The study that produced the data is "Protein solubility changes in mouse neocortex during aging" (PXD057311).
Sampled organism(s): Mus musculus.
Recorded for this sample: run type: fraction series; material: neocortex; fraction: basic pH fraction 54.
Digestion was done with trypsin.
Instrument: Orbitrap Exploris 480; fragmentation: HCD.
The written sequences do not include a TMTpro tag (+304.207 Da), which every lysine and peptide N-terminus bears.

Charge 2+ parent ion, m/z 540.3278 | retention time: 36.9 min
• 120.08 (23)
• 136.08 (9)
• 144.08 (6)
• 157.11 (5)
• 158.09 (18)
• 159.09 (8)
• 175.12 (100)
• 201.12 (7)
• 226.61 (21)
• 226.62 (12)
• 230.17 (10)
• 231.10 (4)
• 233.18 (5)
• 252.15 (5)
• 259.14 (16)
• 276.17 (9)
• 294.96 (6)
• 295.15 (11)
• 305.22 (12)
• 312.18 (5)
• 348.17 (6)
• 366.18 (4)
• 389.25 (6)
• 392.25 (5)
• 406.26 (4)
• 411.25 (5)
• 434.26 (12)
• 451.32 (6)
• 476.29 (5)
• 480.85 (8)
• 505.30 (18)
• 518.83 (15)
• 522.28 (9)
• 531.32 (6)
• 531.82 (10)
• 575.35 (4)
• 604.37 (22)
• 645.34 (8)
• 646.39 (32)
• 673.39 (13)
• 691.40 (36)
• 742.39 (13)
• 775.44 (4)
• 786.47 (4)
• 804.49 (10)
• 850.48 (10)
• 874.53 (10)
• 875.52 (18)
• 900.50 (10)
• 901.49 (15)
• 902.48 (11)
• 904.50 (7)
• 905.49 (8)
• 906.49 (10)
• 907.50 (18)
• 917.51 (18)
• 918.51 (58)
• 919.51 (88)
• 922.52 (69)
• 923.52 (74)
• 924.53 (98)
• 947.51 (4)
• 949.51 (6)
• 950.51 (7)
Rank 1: EAVSLTR (confident, 99%)
Mods: only the fixed ones; Theoretical neutral mass: 1078.6307 Da; Precursor error: +9.6 ppm; Protein match: MKIAA4127 protein (Bltp3a, Q570Z6); Residues: 1115-1121; Protein's organism: Mus musculus; Precursor neutral mass: 1078.641 Da; Order not fixed by the main ion series: none
Labelled peaks:
| m/z | ion |
|---|---|
| 175.12 | y1 |
| 691.40 | b4 |
| 646.39 | y6 |
| 604.37 | b3 |
| 158.09 | y1-NH3 |
| 505.30 | b2 |
| 259.14 | y2-NH3 |
| 673.39 | b4-H2O |
| 434.26 | b1 |
| 305.22 | tag ion |
| 804.49 | b5 |
| 276.17 | y2 |
| 389.25 | y3 |
| 531.32 | precursor-H2O++ |
| 157.11 | y1-H2O |
| 476.29 | y4 |
| 575.35 | y5 |
| 786.47 | b5-H2O |
| 406.26 | a1 |